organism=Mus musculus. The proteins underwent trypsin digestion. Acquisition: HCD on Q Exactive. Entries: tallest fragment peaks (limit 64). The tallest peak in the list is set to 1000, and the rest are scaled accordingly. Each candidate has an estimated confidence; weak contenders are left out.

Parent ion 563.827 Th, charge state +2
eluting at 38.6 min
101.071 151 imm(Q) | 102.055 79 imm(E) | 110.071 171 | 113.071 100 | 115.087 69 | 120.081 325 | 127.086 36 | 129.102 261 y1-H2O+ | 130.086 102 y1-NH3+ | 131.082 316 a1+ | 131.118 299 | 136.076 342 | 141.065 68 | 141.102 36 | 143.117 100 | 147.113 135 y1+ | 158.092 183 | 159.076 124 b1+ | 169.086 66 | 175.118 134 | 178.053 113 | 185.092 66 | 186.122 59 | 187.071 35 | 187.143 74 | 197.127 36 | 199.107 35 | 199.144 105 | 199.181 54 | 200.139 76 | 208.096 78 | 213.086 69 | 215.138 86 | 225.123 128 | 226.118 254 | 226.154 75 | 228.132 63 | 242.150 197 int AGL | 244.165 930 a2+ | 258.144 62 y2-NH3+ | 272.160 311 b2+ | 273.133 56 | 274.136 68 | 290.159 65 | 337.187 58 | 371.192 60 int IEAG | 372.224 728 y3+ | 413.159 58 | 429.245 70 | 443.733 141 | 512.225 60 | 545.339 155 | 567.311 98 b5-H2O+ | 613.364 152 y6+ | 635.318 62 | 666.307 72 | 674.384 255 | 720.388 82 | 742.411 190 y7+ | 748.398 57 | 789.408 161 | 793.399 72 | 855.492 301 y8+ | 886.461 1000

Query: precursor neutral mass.
Result 1125.639 Da; calc: (m/z − 1.00728) × 2.

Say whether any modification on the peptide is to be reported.
Yes, carbamidomethylation on the N-terminus.

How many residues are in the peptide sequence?
10 residues long.

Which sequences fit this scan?
(cam)-TLIEAGLPQK 0.85

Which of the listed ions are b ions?
b1 and b2.

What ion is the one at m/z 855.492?
That peak, m/z 855.492, is y8+: the last 8 residues (IEAGLPQK), charge 1+.

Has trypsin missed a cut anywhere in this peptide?
None were missed.

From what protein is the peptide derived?
Heterogeneous nuclear ribonucleoprotein Q (Hnrnpr, Q8VHM5), residues 32 to 41.